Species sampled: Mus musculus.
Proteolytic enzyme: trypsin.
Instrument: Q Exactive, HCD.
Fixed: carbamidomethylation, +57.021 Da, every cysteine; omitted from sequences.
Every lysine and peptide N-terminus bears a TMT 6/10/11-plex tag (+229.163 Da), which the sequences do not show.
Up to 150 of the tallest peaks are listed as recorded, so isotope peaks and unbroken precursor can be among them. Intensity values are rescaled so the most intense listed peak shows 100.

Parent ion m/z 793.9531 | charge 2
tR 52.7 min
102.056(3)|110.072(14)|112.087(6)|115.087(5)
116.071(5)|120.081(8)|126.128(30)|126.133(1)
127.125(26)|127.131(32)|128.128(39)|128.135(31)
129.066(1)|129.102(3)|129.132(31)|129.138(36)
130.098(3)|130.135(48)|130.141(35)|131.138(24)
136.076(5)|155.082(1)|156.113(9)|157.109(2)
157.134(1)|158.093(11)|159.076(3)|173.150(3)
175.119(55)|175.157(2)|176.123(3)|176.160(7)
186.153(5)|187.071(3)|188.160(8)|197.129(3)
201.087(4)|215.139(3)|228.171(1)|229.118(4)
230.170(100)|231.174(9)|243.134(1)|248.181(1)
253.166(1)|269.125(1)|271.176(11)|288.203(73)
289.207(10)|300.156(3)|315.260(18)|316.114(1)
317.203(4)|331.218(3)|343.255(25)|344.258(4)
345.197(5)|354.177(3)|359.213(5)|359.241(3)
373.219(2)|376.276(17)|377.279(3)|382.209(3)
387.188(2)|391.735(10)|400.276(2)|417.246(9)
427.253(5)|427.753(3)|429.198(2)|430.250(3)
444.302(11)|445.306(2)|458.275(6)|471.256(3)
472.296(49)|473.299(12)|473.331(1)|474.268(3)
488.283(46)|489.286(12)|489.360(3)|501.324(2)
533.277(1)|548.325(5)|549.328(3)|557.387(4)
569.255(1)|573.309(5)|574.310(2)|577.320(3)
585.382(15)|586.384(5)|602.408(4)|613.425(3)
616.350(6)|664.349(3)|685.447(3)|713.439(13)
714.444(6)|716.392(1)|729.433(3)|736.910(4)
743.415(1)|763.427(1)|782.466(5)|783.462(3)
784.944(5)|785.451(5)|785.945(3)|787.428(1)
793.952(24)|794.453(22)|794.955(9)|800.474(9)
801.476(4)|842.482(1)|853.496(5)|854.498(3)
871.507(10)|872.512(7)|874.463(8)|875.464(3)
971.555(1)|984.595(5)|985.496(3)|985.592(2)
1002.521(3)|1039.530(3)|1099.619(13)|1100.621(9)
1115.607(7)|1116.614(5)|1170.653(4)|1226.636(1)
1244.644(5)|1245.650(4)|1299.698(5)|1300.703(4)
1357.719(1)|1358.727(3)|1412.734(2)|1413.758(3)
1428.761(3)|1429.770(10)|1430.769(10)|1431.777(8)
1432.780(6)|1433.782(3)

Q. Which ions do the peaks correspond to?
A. 102.056 Imm-E, 112.087 Imm-R-NH3, 126.128 reporter, 126.133 reporter, 127.125 reporter, 127.131 reporter, 128.128 reporter, 128.135 reporter, 129.132 reporter, 129.138 reporter, 130.135 reporter, 130.141 reporter, 131.138 reporter, 157.109 y(1)-H2O, 158.093 y(1)-NH3, 159.076 internal SA, 175.119 y(1), 176.123 y(1) isotope, 187.071 internal DA, 201.087 internal AE, 215.139 internal EL-CO, 229.118 internal LD, 230.170 intact tag, 231.174 intact tag isotope, 243.134 internal EL, 271.176 y(2)-NH3, 288.203 y(2), 289.207 y(2) isotope, 300.156 internal ALD, 315.260 a(1), 316.114 internal DAE, 343.255 b(1), 344.258 b(1) isotope, 387.188 internal SALD, 417.246 y(3), 429.198 internal LDAE, 444.302 a(2), 445.306 a(2) isotope, 471.256 y(4)-NH3, 472.296 b(2), 473.299 b(2) isotope, 488.283 y(4), 489.286 y(4) isotope, 557.387 a(3), 585.382 b(3), 586.384 b(3) isotope, 685.447 a(4), 713.439 b(4), 714.444 b(4) isotope, 716.392 y(6), 782.466 b(5)-H2O, 784.944 precursor-H2O++, 785.451 precursor-H2O++ isotope, 787.428 y(7), 793.952 precursor++, 794.453 precursor++ isotope, 794.955 precursor++ 2nd isotope, 800.474 b(5), 801.476 b(5) isotope, 853.496 b(6)-H2O, 854.498 b(6)-H2O isotope, 871.507 b(6), 872.512 b(6) isotope, 874.463 y(8), 875.464 y(8) isotope, 984.595 b(7), 985.496 y(9)-NH3, 985.592 b(7) isotope, 1002.521 y(9), 1099.619 b(8), 1100.621 b(8) isotope, 1115.607 y(10), 1116.614 y(10) isotope, 1170.653 b(9), 1226.636 y(11)-H2O, 1244.644 y(11), 1245.650 y(11) isotope, 1299.698 b(10), 1300.703 b(10) isotope

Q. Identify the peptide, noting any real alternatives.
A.
- LELQSALDAEIR	99%

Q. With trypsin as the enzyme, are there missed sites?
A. It has none.

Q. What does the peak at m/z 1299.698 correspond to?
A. Ion: b(10). m/z: 1299.698. Corresponds to the first 10 residues (LELQSALDAE), charge 1+.

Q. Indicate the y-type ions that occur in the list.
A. y1, y2, y3, y4, y6, y7, y8, y9, y10 and y11.

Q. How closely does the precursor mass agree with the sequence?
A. Theoretical m/z 793.9512; mass error +2.4 ppm.